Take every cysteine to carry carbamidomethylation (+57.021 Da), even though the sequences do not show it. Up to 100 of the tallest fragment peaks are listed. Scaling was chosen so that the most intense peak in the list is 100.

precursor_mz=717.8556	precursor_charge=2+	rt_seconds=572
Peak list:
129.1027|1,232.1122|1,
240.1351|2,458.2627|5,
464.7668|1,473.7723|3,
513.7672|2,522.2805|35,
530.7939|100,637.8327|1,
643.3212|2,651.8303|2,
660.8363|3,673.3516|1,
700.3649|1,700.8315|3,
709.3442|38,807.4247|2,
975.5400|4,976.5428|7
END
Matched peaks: a2 = 232.1122 | y9-NH3^2+ = 522.2805 | y9^2+ = 530.7939 | y11^2+ = 637.8327 | b11-NH3^2+ = 643.3212 | b11^2+ = 651.8303 | prec-NH3^2+ = 709.3442 | y7 = 807.4247
Assignment: CVDPRHRQGPVN 0.80
Precursor neutral mass: 1433.697 Da

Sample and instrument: Species: Homo sapiens. Conditions of this sample: method: Orbitrap Fusion Lumos, chymotrypsin digest, EThcD. For digestion, chymotrypsin was used. Fragment ions were generated by HCD.